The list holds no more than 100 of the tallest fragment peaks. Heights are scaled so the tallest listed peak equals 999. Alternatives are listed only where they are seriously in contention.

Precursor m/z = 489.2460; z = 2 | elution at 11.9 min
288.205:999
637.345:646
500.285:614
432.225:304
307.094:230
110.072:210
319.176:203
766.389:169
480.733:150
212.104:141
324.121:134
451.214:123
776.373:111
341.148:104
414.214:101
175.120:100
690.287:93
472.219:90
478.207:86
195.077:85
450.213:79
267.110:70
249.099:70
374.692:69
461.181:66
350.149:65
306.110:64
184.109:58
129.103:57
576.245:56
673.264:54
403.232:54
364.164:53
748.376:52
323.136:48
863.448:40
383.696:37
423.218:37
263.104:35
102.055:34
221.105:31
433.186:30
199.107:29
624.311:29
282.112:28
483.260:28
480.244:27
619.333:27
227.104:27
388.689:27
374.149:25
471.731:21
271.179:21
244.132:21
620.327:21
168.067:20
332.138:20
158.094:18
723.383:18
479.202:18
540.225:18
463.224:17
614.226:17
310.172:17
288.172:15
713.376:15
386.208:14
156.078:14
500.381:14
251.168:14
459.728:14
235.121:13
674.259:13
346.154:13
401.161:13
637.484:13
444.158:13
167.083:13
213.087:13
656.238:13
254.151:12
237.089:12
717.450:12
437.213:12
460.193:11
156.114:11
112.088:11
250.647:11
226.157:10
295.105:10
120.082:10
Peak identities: y1 +R = 175.120, y2 +L = 288.205, y3 +D = 403.232, y4 +P = 500.285, y4²⁺ = 250.647, y5 +H = 637.345, y5²⁺ = 319.176, y6 +E = 766.389, y6²⁺ = 383.696, y7 +P = 863.448, y7²⁺ = 432.225, b2 +NP = 212.104, b3 +E = 341.148, b4 +H = 478.207, b6 +PD = 690.287, y1-NH3 = 158.094, y2-NH3 = 271.179, y3-NH3 = 386.208, y4-NH3 = 483.260, y5-H2O = 619.333, y5-H2O²⁺ = 310.172, y6-H2O = 748.376, y6-H2O²⁺ = 374.692, y7-H2O²⁺ = 423.218, b2-NH3 = 195.077, b3-H2O = 323.136, b3-NH3 = 324.121, b4-H2O = 460.193, b4-NH3 = 461.181, b6-NH3 = 673.264, a2 = 184.109, a4 = 450.213, p-H2O²⁺ = 480.244, p-NH3²⁺ = 480.733, int. PE-CO = 199.107, int. PD = 213.087, int. PE = 227.104, int. HP = 235.121, int. EH-H2O = 249.099, int. EH = 267.110, int. PEH-H2O = 346.154, int. HPD = 350.149, int. PEH = 364.164, int. PEHPD = 576.245, E immonium = 102.055, H immonium = 110.072, R-NH3 immonium = 112.088
Proposed peptide: NPEHPDLR - firm, 99%
Modified residues: none; Precursor mass error: +4.9 ppm; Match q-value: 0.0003; Protein: Pyruvate:ferredoxin oxidoreductase (nifJ, A0A4P6HK05); Position in protein: 209-216; Precursor neutral mass: 976.477 Da; Termini: one end was not made by the enzyme; Residues whose order the peaks leave open: none

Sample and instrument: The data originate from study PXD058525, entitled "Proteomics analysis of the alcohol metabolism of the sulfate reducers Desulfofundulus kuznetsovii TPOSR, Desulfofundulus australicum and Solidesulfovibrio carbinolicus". The sample: material: cells; genotype: wild type; treatment: electron donor: ethanol; dose: 20 mM; medium: sulfate basal medium with cobalt and vitamin B12; time: mid-exponential phase. Protease used: trypsin. Acquired on Orbitrap Exploris 480 with HCD.